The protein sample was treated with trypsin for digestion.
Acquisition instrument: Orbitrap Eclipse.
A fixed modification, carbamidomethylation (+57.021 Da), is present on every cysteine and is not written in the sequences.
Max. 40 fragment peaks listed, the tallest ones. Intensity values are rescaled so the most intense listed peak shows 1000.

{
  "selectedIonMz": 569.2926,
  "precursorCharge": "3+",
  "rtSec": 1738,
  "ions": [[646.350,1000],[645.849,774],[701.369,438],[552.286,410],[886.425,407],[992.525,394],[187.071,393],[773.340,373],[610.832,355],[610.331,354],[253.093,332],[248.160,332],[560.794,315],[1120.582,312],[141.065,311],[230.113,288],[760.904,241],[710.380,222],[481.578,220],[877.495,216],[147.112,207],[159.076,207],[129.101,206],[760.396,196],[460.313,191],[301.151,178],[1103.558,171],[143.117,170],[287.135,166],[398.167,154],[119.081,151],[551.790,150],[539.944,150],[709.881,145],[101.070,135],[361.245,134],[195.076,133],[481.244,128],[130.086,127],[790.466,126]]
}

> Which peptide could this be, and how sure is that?
1) ADTQAVQDSSKDVLTK, 99%

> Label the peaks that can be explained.
imm Q 101.070
y1-H2O 129.101
y1-NH3 130.086
y1 147.112
a2 159.076
b2 187.071
internal-TQ 230.113
y2 248.160
internal-TQA 301.151
y3 361.245
b4-H2O 398.167
y4 460.313
y10-H2O++ 551.790
y10-NH3++ 552.286
y10++ 560.794
y11++ 610.331
y11++ iso1 610.832
y12++ 645.849
y12++ iso1 646.350
y13-NH3++ 701.369
y13++ 709.881
y13++ iso1 710.380
y14++ 760.396
y14++ iso1 760.904
y7 790.466
y8 877.495
y9 992.525
y10-NH3 1103.558
y10 1120.582

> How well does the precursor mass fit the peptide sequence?
Computed m/z 569.2916, giving +1.7 ppm error.